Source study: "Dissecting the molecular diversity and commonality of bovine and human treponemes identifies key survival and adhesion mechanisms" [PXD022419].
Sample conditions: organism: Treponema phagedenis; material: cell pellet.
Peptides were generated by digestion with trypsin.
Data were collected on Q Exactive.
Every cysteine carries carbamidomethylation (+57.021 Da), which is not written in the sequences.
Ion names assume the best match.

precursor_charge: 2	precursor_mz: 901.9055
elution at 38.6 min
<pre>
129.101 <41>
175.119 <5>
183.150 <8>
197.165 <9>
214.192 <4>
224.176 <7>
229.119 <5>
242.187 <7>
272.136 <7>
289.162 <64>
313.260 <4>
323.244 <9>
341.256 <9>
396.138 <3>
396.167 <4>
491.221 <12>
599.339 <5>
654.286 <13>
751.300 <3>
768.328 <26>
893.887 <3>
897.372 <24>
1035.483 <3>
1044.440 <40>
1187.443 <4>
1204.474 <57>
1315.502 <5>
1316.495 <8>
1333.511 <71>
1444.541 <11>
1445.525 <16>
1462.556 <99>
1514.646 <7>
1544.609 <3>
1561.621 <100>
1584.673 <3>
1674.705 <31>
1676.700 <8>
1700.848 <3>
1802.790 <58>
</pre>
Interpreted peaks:
- 1561.621: y12
- 1462.556: y11
- 1333.511: y10
- 289.162: y2
- 1204.474: y9
- 1044.440: y8
- 1674.705: y13
- 768.328: y6
- 897.372: y7
- 1445.525: y11-NH3
- 654.286: y5
- 491.221: y4
- 1444.541: y11-H2O
- 341.256: b3
- 323.244: b3-H2O
- 1316.495: y10-NH3
- 242.187: b2
- 272.136: y2-NH3
- 1514.646: b12
- 224.176: b2-H2O
- 175.119: y1
- 599.339: b5
- 1315.502: y10-H2O
- 229.119: internal-VE
- 214.192: a2
- 313.260: a3
- 1187.443: y9-NH3
- 751.300: y6-NH3
- 1035.483: b8
- 1544.609: y12-NH3
Candidates:
- KLVEECFENYSDNR - confident, 99%
PTMs: only the fixed ones; Molecular formula: C76H115N21O28S; Error: +1.3 ppm; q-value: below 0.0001; Observed mass: 1801.796 Da